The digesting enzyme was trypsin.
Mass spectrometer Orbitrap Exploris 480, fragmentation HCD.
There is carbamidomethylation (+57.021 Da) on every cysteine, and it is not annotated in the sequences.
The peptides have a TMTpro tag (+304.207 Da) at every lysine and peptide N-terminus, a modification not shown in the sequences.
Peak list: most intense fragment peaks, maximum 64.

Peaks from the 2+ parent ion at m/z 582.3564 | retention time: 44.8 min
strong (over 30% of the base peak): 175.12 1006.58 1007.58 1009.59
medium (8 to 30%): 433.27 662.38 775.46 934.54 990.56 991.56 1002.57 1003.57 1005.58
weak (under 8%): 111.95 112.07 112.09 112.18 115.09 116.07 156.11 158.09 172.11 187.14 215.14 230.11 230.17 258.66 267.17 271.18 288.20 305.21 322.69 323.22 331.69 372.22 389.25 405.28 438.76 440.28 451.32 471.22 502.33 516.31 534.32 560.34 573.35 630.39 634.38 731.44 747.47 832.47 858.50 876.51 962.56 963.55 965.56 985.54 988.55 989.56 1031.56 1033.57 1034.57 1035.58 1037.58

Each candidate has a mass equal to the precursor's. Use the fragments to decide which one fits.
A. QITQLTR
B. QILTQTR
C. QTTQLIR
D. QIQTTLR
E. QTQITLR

Answer: E (QTQITLR). Ion types: b and y; matched: 5 for A, 3 for B, 7 for C, 7 for D and 11 for E.

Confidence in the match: very strong
Fragment assignments: 112.09: Imm-R-NH3 | 158.09: y1-NH3 | 175.12: y1 | 271.18: y2-NH3 | 288.20: y2 | 305.21: tag ion | 372.22: y3-NH3 | 389.25: y3 | 405.28: a1 | 433.27: b1 | 502.33: y4 | 516.31: b2-H2O | 534.32: b2 | 573.35: parent-H2O(2+) | 630.39: y5 | 634.38: a3 | 662.38: b3 | 731.44: y6 | 747.47: a4 | 775.46: b4 | 858.50: b5-H2O | 876.51: b5